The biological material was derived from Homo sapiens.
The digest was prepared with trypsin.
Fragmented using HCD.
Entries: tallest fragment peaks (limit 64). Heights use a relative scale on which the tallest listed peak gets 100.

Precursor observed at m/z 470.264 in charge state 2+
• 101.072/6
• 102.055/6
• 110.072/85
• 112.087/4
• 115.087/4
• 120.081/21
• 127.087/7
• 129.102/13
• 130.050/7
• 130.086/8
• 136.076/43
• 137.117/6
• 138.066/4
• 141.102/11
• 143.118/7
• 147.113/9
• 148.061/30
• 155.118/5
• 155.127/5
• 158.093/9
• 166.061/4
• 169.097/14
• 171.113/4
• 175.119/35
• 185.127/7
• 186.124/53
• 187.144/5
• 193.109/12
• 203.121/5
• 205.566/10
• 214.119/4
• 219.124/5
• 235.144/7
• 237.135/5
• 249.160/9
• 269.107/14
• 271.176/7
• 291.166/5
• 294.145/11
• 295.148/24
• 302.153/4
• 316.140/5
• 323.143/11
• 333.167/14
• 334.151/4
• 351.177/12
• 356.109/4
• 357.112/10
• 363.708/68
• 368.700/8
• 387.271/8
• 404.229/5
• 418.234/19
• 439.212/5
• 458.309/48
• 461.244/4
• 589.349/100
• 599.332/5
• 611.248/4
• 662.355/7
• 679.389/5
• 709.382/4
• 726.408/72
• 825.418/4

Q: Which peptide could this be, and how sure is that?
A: NVHMAVIR - 99%

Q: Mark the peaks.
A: y(5) (589.349) | immonium H (110.072) | y(6) (726.408) | y(6)++ (363.708) | a(2) (186.124) | y(4) (458.309) | y(1) (175.119) | int. HM (269.107) | b(3)-H2O (333.167) | b(3) (351.177) | y(1)-NH3 (158.093) | y(3) (387.271) | y(2)-NH3 (271.176) | int. AV-CO (143.118) | int. VH (237.135) | int. VHMA (439.212) | b(3)-NH3 (334.151) | y(6)-NH3 (709.382) | b(2) (214.119) | int. MAV (302.153) | immonium R-NH3 (112.087) | int. AV (171.113)

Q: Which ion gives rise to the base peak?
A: m/z: 589.349 | Ion: y(5) | Description: the last 5 residues (MAVIR), charge 1+

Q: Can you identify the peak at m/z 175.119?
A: Ion: y(1). m/z: 175.119. Corresponds to the last residue (R), charge 1+.

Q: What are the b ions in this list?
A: b2 and b3.